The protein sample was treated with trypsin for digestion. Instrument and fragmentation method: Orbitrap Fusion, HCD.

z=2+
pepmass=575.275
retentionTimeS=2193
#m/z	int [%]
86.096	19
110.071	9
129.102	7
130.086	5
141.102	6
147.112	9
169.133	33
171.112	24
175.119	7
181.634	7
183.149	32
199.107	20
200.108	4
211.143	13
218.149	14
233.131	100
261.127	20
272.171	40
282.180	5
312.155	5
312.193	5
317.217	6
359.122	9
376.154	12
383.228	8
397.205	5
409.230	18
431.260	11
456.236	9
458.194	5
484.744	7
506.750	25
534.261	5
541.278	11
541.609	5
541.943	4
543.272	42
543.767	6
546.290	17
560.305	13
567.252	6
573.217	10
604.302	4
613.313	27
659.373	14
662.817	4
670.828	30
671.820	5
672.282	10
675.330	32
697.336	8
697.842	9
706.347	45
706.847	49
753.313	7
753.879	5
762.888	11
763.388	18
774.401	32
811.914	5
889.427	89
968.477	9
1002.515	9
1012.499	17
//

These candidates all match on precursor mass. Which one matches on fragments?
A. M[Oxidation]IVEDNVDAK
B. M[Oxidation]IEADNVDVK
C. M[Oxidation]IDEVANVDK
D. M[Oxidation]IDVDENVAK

Answer: D
Tally of matched b and y ions: 6 for A, 4 for B, 7 for C and 11 for D.

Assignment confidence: 99%
Identified fragments:
a2	233.131
y8	889.427
y5-NH3	543.272
y7	774.401
y6	675.330
b2	261.127
immonium L/I	86.096
y2	218.149
y5	560.305
b3	376.154
y4	431.260
int. DEN	359.122
y9	1002.515
y1	147.112
y1-H2O	129.102
y3	317.217
y1-NH3	130.086
b3-CH4SO	312.155